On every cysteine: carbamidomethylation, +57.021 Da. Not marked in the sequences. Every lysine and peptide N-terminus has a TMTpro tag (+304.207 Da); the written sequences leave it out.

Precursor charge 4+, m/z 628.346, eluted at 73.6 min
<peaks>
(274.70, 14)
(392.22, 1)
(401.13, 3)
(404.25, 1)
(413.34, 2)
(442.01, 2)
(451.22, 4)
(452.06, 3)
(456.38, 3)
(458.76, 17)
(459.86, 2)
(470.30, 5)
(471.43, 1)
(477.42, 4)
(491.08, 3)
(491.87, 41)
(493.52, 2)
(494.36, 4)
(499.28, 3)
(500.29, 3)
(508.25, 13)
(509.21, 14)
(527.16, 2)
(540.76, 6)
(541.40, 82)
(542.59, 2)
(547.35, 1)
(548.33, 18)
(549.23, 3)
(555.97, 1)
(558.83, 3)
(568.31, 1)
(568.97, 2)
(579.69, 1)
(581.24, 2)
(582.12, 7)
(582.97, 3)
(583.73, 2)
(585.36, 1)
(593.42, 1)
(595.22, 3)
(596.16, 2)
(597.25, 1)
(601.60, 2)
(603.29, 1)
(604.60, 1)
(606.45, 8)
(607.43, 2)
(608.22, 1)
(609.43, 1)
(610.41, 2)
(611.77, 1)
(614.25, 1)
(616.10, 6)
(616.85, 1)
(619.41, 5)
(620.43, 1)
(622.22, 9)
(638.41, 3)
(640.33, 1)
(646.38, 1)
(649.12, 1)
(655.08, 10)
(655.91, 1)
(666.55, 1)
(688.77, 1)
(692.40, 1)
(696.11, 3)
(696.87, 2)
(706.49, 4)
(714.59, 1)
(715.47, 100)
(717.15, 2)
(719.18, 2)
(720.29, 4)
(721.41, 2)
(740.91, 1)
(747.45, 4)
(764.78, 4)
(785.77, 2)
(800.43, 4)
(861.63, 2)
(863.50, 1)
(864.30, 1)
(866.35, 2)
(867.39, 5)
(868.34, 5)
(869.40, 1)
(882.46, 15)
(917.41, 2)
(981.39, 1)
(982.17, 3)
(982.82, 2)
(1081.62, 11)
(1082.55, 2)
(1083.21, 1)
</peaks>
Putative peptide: TITYQAVPSEVPNEEPK
Estimated confidence: confident
Formula: C100[13C]14H182N22[15N]4O36
Bond coverage: 6 of 16
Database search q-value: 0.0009
Protein match: Eukaryotic translation initiation factor 2A (EIF2A, Q9BY44)
Position in protein: 425-441
Organism: Homo sapiens
Measured neutral mass: 2509.355 Da
Residues whose order the peaks leave open: T1-Q5, P8-V11, P12-E15
Marked peaks:
m/z 451.22: y1+
m/z 548.33: y2+
m/z 274.70: y2++
m/z 509.21: y6++
m/z 715.47: y10++
m/z 800.43: y12++
m/z 491.87: b6++
m/z 1081.62: b7+
m/z 541.40: b7++
m/z 747.45: b11++
m/z 982.17: b15++
m/z 549.23: y2+ isotope
m/z 1082.55: b7+ isotope

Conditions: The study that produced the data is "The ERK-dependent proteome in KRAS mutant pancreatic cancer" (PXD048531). Organism(s): Homo sapiens. Sample conditions: material: cultured cells; health: pancreatic ductal adenocarcinoma (KRAS mutant); extract: total peptides (global proteome); multiplexed conditions: SCH772984 1 uM vs vehicle (DMSO), 1 h and 24 h; fraction: 16. The protease here was trypsin. Setup: Orbitrap Fusion Lumos, CID. Fragment tolerance: 0.5 m/z.